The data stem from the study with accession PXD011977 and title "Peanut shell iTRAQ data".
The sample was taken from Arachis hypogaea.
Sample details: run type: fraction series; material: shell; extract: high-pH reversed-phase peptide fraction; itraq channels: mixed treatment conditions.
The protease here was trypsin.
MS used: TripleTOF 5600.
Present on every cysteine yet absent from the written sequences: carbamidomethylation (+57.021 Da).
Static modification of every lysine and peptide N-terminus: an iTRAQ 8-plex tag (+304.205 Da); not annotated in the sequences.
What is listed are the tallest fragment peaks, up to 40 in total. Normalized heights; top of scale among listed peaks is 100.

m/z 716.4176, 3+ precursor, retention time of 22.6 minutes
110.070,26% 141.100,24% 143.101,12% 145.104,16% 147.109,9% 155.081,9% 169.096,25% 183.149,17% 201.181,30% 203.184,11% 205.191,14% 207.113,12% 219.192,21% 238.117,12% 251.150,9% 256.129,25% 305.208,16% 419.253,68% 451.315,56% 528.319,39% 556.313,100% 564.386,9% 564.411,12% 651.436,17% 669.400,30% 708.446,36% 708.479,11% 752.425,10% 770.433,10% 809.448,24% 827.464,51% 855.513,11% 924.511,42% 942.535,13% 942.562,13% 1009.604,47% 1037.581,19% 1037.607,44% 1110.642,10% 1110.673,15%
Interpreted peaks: 451.32 y1, 564.41 y2, 651.44 y3, 708.45 y4, 855.51 y5, 942.56 y6, 1110.64 y8, 419.25 b1, 556.31 b2, 669.40 b3, 770.43 b4, 827.46 b5, 924.51 b6, 1037.61 b7, 752.43 b4-H2O, 809.45 b5-H2O, 528.32 a2, 1009.60 a7, 141.10 PA-CO internal, 155.08 GP internal, 169.10 PA internal, 238.12 TGP-H2O internal, 251.15 HL internal, 256.13 TGP internal, 110.07 immonium H
Best match: NHLTGPIPASFGSLK, probability 99%
Chemical formula: C84[13C]14H159N25[15N]2O26 | Theoretical neutral mass: 2146.2360 Da | Error: -2.3 ppm | Bond coverage: 13 of 14 | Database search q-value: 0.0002 | From protein: Leucine-rich repeat-containing N-terminal plant-type domain-containing protein (Ahy_A06g026677, A0A445CLA4) | Position in protein: 181-195 | Order taken from the database: P8-A9